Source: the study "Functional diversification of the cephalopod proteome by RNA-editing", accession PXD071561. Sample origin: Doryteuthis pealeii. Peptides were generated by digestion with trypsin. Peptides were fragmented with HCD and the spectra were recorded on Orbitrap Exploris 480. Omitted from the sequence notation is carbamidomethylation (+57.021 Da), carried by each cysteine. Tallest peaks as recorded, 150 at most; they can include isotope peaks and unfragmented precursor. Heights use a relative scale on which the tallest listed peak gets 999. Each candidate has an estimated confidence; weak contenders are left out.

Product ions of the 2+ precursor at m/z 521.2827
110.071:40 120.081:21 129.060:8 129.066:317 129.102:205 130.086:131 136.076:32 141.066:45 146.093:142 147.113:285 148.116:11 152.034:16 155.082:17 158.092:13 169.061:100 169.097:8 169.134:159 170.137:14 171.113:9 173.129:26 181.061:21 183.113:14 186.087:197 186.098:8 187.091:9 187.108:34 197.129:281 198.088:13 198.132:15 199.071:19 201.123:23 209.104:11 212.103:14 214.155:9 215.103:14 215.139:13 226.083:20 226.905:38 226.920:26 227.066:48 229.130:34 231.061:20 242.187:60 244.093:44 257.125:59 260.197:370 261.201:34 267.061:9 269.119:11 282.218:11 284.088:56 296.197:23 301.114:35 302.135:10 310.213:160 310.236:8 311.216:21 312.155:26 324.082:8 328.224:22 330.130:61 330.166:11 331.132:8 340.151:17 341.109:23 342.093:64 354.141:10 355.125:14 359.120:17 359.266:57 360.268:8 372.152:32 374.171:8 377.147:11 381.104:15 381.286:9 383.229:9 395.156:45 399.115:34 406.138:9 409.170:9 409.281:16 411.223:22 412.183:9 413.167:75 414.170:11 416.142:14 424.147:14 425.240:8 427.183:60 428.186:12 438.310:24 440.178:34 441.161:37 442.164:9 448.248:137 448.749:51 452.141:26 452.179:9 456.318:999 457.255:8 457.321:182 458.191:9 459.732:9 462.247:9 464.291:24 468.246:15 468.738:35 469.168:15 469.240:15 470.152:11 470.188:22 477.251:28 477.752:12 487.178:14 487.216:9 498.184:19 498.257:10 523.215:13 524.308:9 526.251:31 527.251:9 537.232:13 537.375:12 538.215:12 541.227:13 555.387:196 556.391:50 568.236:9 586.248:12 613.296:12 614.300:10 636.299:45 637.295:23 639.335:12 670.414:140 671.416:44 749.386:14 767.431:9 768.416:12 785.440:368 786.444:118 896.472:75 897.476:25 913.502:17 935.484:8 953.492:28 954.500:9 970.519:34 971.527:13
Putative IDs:
1. AGQDN[Deamidated]VPVLK | confident, 99%
Modified residues: deamidation on N5; Chemical formula: C45H76N12O16; Precursor error: +0.6 ppm; Explained intensity: 76%; Bond coverage: 9 of 9; Source protein: Sodium/potassium-transporting ATPase subunit alpha (A4LAB2); Protein positions: 440-449
Peak annotations:
| m/z | ion |
|---|---|
| 129.066 | b2 |
| 129.102 | y1-H2O |
| 130.086 | y1-NH3 |
| 147.113 | y1 |
| 148.116 | y1 iso1 |
| 158.092 | internal GQ-CO |
| 169.134 | internal VP-CO |
| 170.137 | internal VP-CO iso1 |
| 186.087 | internal GQ |
| 187.091 | internal GQ iso1 |
| 187.108 | internal N[Deamidated]V-CO |
| 197.129 | internal VP |
| 198.132 | internal VP iso1 |
| 215.103 | internal N[Deamidated]V |
| 229.130 | a3 |
| 231.061 | internal DN[Deamidated] |
| 242.187 | y2-H2O |
| 244.093 | internal QD |
| 257.125 | b3 |
| 260.197 | y2 |
| 261.201 | y2 iso1 |
| 296.197 | internal VPV |
| 301.114 | internal GQD |
| 310.213 | internal PVL |
| 311.216 | internal PVL iso1 |
| 312.155 | internal N[Deamidated]VP |
| 330.130 | internal DN[Deamidated]V |
| 331.132 | internal DN[Deamidated]V iso1 |
| 354.141 | b4-H2O |
| 355.125 | b4-NH3 |
| 359.120 | internal QDN[Deamidated] |
| 359.266 | y3 |
| 360.268 | y3 iso1 |
| 372.152 | b4 |
| 409.281 | internal VPVL |
| 411.223 | internal N[Deamidated]VPV |
| 416.142 | internal GQDN[Deamidated] |
| 427.183 | internal DN[Deamidated]VP |
| 428.186 | internal DN[Deamidated]VP iso1 |
| 438.310 | y4-H2O |
| 448.248 | y8-H2O(2+) |
| 448.749 | y8-H2O(2+) iso1 |
| 456.318 | y4 |
| 457.255 | y8(2+) |
| 457.321 | y4 iso1 |
| 458.191 | internal QDN[Deamidated]V |
| 469.168 | b5-H2O |
| 470.152 | b5-NH3 |
| 477.251 | y9-NH3(2+) |
| 477.752 | y9-NH3(2+) iso1 |
| 487.178 | b5 |
| 555.387 | y5 |
| 556.391 | y5 iso1 |
| 568.236 | b6-H2O |
| 586.248 | b6 |
| 670.414 | y6 |
| 671.416 | y6 iso1 |
| 767.431 | y7-H2O |
| 768.416 | y7-NH3 |
| 785.440 | y7 |
| 786.444 | y7 iso1 |
| 896.472 | y8-NH3 |
| 897.476 | y8-NH3 iso1 |
| 913.502 | y8 |
| 953.492 | y9-NH3 |
| 954.500 | y9-NH3 iso1 |
| 970.519 | y9 |
| 971.527 | y9 iso1 |